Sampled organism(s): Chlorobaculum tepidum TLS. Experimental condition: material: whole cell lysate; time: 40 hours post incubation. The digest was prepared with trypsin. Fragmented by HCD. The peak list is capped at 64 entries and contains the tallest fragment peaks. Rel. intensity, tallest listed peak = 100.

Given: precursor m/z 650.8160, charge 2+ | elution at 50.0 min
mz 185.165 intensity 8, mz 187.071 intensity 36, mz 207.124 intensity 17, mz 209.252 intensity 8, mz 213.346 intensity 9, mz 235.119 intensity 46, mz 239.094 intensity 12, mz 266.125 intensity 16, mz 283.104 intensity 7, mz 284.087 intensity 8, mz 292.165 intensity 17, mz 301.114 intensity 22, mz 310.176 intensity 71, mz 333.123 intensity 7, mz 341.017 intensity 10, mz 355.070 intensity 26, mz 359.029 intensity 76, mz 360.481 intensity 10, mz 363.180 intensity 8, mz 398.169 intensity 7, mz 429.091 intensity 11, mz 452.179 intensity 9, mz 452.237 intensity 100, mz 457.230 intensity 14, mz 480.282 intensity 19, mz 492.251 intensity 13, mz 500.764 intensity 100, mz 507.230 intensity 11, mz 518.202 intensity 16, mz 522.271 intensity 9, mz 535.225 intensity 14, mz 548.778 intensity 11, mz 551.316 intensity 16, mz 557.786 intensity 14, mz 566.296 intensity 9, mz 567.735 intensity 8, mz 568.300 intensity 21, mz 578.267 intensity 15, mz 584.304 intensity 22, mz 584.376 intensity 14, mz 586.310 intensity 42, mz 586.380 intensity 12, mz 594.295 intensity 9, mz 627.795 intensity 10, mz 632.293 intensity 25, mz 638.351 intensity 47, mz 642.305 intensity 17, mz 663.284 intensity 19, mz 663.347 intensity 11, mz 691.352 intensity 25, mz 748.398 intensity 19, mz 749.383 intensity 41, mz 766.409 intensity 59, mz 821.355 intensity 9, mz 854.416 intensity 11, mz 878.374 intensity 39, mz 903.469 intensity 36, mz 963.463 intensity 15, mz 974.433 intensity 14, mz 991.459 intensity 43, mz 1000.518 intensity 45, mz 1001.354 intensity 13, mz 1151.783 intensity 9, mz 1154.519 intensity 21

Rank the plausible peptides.
GENPHQSAGLYK, 0.99

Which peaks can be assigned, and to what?
187.071 -> b2; 207.124 -> internal-PH-CO; 235.119 -> internal-PH; 266.125 -> internal-HQ; 283.104 -> b3-H2O; 284.087 -> b3-NH3; 292.165 -> y2-H2O; 301.114 -> b3; 310.176 -> y2; 363.180 -> internal-PHQ; 398.169 -> b4; 452.237 -> y8++; 480.282 -> y4; 492.251 -> y9-NH3++; 500.764 -> y9++; 507.230 -> a5; 518.202 -> b5-NH3; 535.225 -> b5; 548.778 -> y10-H2O++; 551.316 -> y5; 557.786 -> y10++; 578.267 -> internal-PHQSAG; 638.351 -> y6; 642.305 -> p-NH3++; 663.284 -> b6; 748.398 -> y7-H2O; 749.383 -> y7-NH3; 766.409 -> y7; 821.355 -> b8; 878.374 -> b9; 903.469 -> y8; 963.463 -> a10; 974.433 -> b10-NH3; 991.459 -> b10; 1000.518 -> y9; 1154.519 -> b11

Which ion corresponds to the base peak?
The ion at m/z 452.237 is y8++, corresponding to the last 8 residues (HQSAGLYK), charge 2+.

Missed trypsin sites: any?
Zero missed sites.

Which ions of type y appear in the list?
y2, y4, y5, y6, y7, y8, y9 and y10.

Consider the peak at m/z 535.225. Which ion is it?
For m/z 535.225, the assignment is b5: the first 5 residues (GENPH), charge 1+.